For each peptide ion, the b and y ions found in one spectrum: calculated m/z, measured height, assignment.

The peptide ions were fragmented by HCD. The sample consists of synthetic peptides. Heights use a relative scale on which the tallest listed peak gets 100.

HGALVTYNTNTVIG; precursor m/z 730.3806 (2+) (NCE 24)
189.123(42.8%) (y2);
288.192(4.8%) (y3);
379.209(4.8%) (b4);
478.277(23.8%) (b5);
479.243(3.6%) (b9^2);
536.265(3.6%) (b10^2);
579.325(7.1%) (b6);
586.788(100.0%) (b11^2);
636.323(9.5%) (b12^2);
692.865(11.9%) (b13^2);
742.388(9.5%) (b7);
856.431(10.7%) (b8);
957.479(9.5%) (b9);
1071.522(8.3%) (b10);
1172.569(19.0%) (b11);
1271.638(46.4%) (b12)

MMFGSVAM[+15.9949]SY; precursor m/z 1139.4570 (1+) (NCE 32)
182.081(8.0%) (y1);
263.088(100.0%) (b2);
269.113(29.0%) (y2);
410.157(29.0%) (b3);
416.149(65.0%) (y3);
467.178(25.0%) (b4);
487.186(26.0%) (y4);
554.210(25.0%) (b5);
653.279(11.0%) (b6);
673.286(8.0%) (y6);
724.316(16.0%) (b7)

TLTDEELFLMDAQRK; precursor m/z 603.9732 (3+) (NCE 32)
147.113(9.0%) (y1);
215.139(49.0%) (b2);
216.140(4.0%) (y3^2);
251.658(4.0%) (y4^2);
303.214(6.0%) (y2);
309.172(1.0%) (y5^2);
316.187(3.0%) (b3);
374.692(7.0%) (y6^2);
431.214(5.0%) (b4);
431.272(3.0%) (y3);
502.310(33.0%) (y4);
504.768(10.0%) (y8^2);
560.256(7.0%) (b5);
561.310(12.0%) (y9^2);
617.337(42.0%) (y5);
625.832(12.0%) (y10^2);
690.353(22.0%) (y11^2);
747.867(25.0%) (y12^2);
748.377(83.0%) (y6);
798.390(100.0%) (y13^2);
802.383(2.0%) (b7);
854.932(4.0%) (y14^2);
861.461(57.0%) (y7);
1008.530(58.0%) (y8);
1121.614(19.0%) (y9);
1250.656(5.0%) (y10);
1379.699(3.0%) (y11)

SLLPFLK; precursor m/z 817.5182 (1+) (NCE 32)
147.113(2.0%) (y1);
201.123(11.0%) (b2);
260.197(17.0%) (y2);
314.207(6.0%) (b3);
407.265(6.0%) (y3);
411.260(5.0%) (b4);
504.318(100.0%) (y4);
558.329(7.0%) (b5);
617.402(10.0%) (y5);
671.413(3.0%) (b6)

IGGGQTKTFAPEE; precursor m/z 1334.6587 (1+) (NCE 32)
171.113(4.0%) (b2);
228.134(5.0%) (b3);
277.103(1.0%) (y2);
285.156(10.0%) (b4);
374.156(32.0%) (y3);
413.214(36.0%) (b5);
445.193(9.0%) (y4);
514.262(30.0%) (b6);
642.357(57.0%) (b7);
743.405(73.0%) (b8);
821.404(19.0%) (y7);
890.473(52.0%) (b9);
922.452(8.0%) (y8);
961.510(100.0%) (b10);
1058.563(3.0%) (b11);
1187.605(6.0%) (b12);
1221.575(3.0%) (y12)

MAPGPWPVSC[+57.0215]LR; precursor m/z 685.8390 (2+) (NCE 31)
175.119(4.0%) (y1);
203.085(3.0%) (b2);
366.197(5.0%) (y6^2);
459.237(5.0%) (y7^2);
507.763(21.0%) (y8^2);
535.266(6.0%) (y4);
536.274(7.0%) (y9^2);
584.800(92.0%) (y10^2);
620.319(7.0%) (y11^2);
634.334(6.0%) (y5);
731.387(100.0%) (y6);
917.466(9.0%) (y7);
1014.519(12.0%) (y8);
1071.540(18.0%) (y9);
1168.593(10.0%) (y10)

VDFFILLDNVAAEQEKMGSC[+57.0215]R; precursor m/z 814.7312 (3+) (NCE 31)
175.119(5.0%) (y1);
215.103(20.0%) (b2);
335.150(3.0%) (y2);
362.171(50.0%) (b3);
422.182(5.0%) (y3);
479.203(18.0%) (y4);
509.239(21.0%) (b4);
562.745(2.0%) (y9^2);
598.263(7.0%) (y10^2);
610.244(17.0%) (y5);
622.324(14.0%) (b5);
633.782(19.0%) (y11^2);
683.316(7.0%) (y12^2);
735.408(7.0%) (b6);
738.339(14.0%) (y6);
740.338(28.0%) (y13^2);
797.851(58.0%) (y14^2);
854.393(82.0%) (y15^2);
867.381(9.0%) (y7);
910.935(100.0%) (y16^2);
967.477(47.0%) (y17^2);
995.440(12.0%) (y8);
1041.011(17.0%) (y18^2);
1114.546(5.0%) (y19^2);
1124.482(15.0%) (y9);
1172.059(4.0%) (y20^2);
1195.519(22.0%) (y10);
1266.557(32.0%) (y11);
1365.625(4.0%) (y12);
1479.668(1.0%) (y13);
1594.695(3.0%) (y14)

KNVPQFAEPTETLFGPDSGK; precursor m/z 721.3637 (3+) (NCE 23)
204.134(2.0%) (y2);
291.166(4.0%) (y3);
342.214(22.0%) (b3);
354.172(3.0%) (y7^2);
357.700(3.0%) (b6^2);
393.219(6.0%) (b7^2);
410.714(2.0%) (y8^2);
439.266(1.0%) (b4);
457.740(6.0%) (b8^2);
461.237(2.0%) (y9^2);
503.246(16.0%) (y5);
506.267(2.0%) (b9^2);
556.790(2.0%) (b10^2);
560.267(61.0%) (y6);
567.325(9.0%) (b5);
621.312(8.0%) (b11^2);
624.809(58.0%) (y12^2);
671.836(25.0%) (b12^2);
689.330(8.0%) (y13^2);
707.336(100.0%) (y7);
714.393(18.0%) (b6);
728.378(22.0%) (b13^2);
785.430(13.0%) (b7);
798.383(2.0%) (y15^2);
801.912(11.0%) (b14^2);
820.420(14.0%) (y8);
830.422(5.0%) (b15^2);
910.939(10.0%) (y17^2);
914.473(45.0%) (b8);
921.468(18.0%) (y9);
960.473(2.0%) (y18^2);
1050.510(9.0%) (y10);
1112.573(2.0%) (b10);
1151.558(4.0%) (y11);
1241.616(4.0%) (b11);
1248.611(18.0%) (y12);
1342.664(3.0%) (b12)

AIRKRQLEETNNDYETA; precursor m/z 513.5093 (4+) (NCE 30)
191.103(30.0%) (y2);
375.556(2.0%) (b9^3);
409.239(1.0%) (b10^3);
433.788(1.0%) (b7^2);
447.253(4.0%) (b11^3);
485.267(7.0%) (b12^3);
498.309(10.0%) (b8^2);
523.609(30.0%) (b13^3);
562.830(21.0%) (b9^2);
577.964(1.0%) (b14^3);
613.354(16.0%) (b10^2);
654.661(3.0%) (b16^3);
670.376(39.0%) (b11^2);
727.397(15.0%) (b12^2);
784.911(100.0%) (b13^2);
866.442(23.0%) (b14^2);
930.964(16.0%) (b15^2)

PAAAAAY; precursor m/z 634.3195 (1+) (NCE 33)
169.097(42.0%) (b2);
182.081(6.0%) (y1);
240.134(100.0%) (b3);
253.118(9.0%) (y2);
311.171(100.0%) (b4);
324.155(2.0%) (y3);
382.208(77.0%) (b5);
395.193(2.0%) (y4);
453.246(28.0%) (b6)

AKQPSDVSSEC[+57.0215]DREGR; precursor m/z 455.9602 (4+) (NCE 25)
200.139(3.0%) (b2);
232.140(2.0%) (y2);
256.645(2.0%) (b5^2);
259.146(1.0%) (y4^2);
314.158(5.0%) (b6^2);
328.198(5.0%) (b3);
363.693(2.0%) (b7^2);
365.821(3.0%) (y9^3);
396.674(4.0%) (y6^2);
407.209(1.0%) (b8^2);
461.196(8.0%) (y7^2);
498.548(2.0%) (y13^3);
504.712(34.0%) (y8^2);
548.228(100.0%) (y9^2);
583.932(3.0%) (y15^3);
597.762(11.0%) (y10^2);
627.310(18.0%) (b6);
655.276(11.0%) (y11^2);
698.792(2.0%) (y12^2);
726.378(3.0%) (b7);
747.318(1.0%) (y13^2)

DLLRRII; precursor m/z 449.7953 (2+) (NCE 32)
132.102(2.0%) (y1);
229.118(13.0%) (b2);
279.198(2.0%) (y4^2);
335.740(5.0%) (y5^2);
342.202(2.0%) (b3);
392.282(100.0%) (y6^2);
401.287(14.0%) (y3);
498.303(11.0%) (b4);
557.388(1.0%) (y4)

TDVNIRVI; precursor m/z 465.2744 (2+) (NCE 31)
132.102(5.0%) (y1);
217.082(59.0%) (b2);
231.170(3.0%) (y2);
316.150(4.0%) (b3);
350.193(3.0%) (b6^2);
387.271(21.0%) (y3);
430.193(2.0%) (b4);
500.355(30.0%) (y4);
614.398(100.0%) (y5);
699.378(6.0%) (b6);
713.467(90.0%) (y6);
798.447(2.0%) (b7);
828.494(29.0%) (y7)

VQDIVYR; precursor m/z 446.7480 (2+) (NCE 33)
175.119(24.0%) (y1);
228.134(12.0%) (b2);
338.182(18.0%) (y2);
343.161(7.0%) (b3);
437.251(25.0%) (y3);
456.245(2.0%) (b4);
550.335(36.0%) (y4);
665.362(100.0%) (y5);
793.420(30.0%) (y6)